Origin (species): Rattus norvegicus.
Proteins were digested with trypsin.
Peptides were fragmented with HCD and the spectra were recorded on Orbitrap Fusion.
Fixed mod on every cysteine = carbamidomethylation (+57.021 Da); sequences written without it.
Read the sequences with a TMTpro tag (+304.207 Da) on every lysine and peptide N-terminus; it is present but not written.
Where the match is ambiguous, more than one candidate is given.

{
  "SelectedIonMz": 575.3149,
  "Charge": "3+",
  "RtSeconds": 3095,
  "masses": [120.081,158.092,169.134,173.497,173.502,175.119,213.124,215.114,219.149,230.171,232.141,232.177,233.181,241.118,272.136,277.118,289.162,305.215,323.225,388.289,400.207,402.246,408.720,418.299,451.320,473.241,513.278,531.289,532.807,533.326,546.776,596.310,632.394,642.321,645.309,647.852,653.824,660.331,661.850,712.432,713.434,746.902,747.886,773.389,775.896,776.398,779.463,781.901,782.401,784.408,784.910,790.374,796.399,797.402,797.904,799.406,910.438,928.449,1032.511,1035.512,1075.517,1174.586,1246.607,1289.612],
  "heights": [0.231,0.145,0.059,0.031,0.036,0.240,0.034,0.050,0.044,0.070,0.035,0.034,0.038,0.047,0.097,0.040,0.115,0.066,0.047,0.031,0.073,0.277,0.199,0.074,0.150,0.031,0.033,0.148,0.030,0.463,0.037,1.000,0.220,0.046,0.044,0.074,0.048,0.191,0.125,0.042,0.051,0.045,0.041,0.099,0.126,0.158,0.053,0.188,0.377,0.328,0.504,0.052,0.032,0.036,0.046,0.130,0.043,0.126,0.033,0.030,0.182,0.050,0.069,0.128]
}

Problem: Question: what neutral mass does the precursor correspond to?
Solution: Mass (neutral) 1722.923 Da, computed as (m/z − 1.00728) × 3.

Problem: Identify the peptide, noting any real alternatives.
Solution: {"IDVFEREEIGGR": 0.99}

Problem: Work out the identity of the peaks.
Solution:
596.310 → y10²⁺
533.326 → b2
402.246 → y4
175.119 → y1
120.081 → Imm-F
632.394 → b3
408.720 → y7²⁺
660.331 → y6
1075.517 → y9-NH3
531.289 → y5
158.092 → y1-NH3
799.406 → y7-NH3
1289.612 → y11-NH3
928.449 → y8-NH3
661.850 → b8²⁺
289.162 → y3
272.136 → y3-NH3
418.299 → b1
400.207 → y7-NH3²⁺
305.215 → cleaved tag
779.463 → b4
215.114 → y2-NH3
1174.586 → y10-NH3
653.824 → y11²⁺
642.321 → y6-H2O
746.902 → b10²⁺
645.309 → y11-NH3²⁺
277.118 → internal FE
546.776 → y9²⁺
232.141 → y2
513.278 → y5-H2O
473.241 → y8²⁺
532.807 → b6²⁺